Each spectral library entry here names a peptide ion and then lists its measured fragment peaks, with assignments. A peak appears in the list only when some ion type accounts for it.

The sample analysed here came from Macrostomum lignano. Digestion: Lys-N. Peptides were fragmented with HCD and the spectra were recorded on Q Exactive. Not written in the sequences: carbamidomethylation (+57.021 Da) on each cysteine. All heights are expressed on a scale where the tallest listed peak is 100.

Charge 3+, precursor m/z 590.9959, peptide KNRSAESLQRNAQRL
101.072 = 17 [Q immonium]
101.108 = 6 [a1]
102.056 = 13 [E immonium]
112.088 = 14 [R-NH3 immonium]
113.072 = 4 [b2-H2O^2]
132.102 = 5 [y1]
226.119 = 9 [b2-NH3]
271.177 = 10 [y2-NH3]
288.204 = 5 [y2]
387.201 = 7 [b7^2]
399.247 = 7 [b3]
416.263 = 4 [y3]
443.741 = 5 [b8^2]
487.305 = 6 [y4]
507.771 = 6 [b9^2]
510.282 = 5 [y13^3]
543.315 = 37 [y9^2]
577.312 = 8 [b10-NH3^2]
584.318 = 6 [y5-NH3]
584.992 = 22 [p-H2O^3]
585.321 = 100 [p-NH3^3]
601.343 = 14 [y5]
642.841 = 4 [b11^2]
643.351 = 10 [y11^2]
678.365 = 9 [b12^2]
686.360 = 21 [b6]
686.870 = 25 [y12^2]
740.420 = 8 [y6-NH3]
742.390 = 13 [b13^2]
755.388 = 5 [b7-H2O]
813.430 = 14 [y14-NH3^2]
How sure: 0.99

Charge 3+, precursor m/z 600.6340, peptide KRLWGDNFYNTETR
102.056 = 4 [E immonium]
112.088 = 4 [R-NH3 immonium]
120.081 = 95 [F immonium]
136.076 = 81 [Y immonium]
158.093 = 5 [y1-NH3]
159.092 = 22 [W immonium]
173.056 = 3 [GD internal]
175.119 = 20 [y1]
198.088 = 3 [NT-H2O internal]
213.088 = 3 [TE-H2O internal]
216.099 = 5 [NT internal]
230.078 = 3 [DN internal]
231.098 = 3 [TE internal]
259.141 = 10 [y2-NH3]
268.178 = 6 [b2-NH3]
272.176 = 3 [LW-CO internal]
276.167 = 51 [y2]
278.114 = 4 [YN internal]
285.203 = 4 [b2]
287.099 = 4 [GDN internal]
300.172 = 3 [LW internal]
301.648 = 3 [y5-H2O^2]
370.200 = 5 [b6-NH3^2]
378.712 = 10 [b6^2]
387.199 = 3 [y3-H2O]
405.209 = 12 [y3]
427.220 = 13 [b7-NH3^2]
435.733 = 10 [b7^2]
500.755 = 7 [b8-NH3^2]
506.258 = 33 [y4]
509.268 = 10 [b8^2]
556.372 = 4 [a4]
584.368 = 6 [b4]
602.291 = 9 [y5-H2O]
603.274 = 24 [y5-NH3]
620.301 = 100 [y5]
641.391 = 5 [b5]
738.406 = 5 [b6-H2O]
739.397 = 4 [b6-NH3]
756.417 = 22 [b6]
765.354 = 4 [y6-H2O]
766.337 = 15 [y6-NH3]
783.365 = 69 [y6]
842.468 = 3 [a7]
853.434 = 13 [b7-NH3]
870.460 = 27 [b7]
930.433 = 9 [y7]
989.532 = 15 [a8]
1000.503 = 5 [b8-NH3]
1017.527 = 10 [b8]
1044.474 = 4 [y8]
How sure: 0.99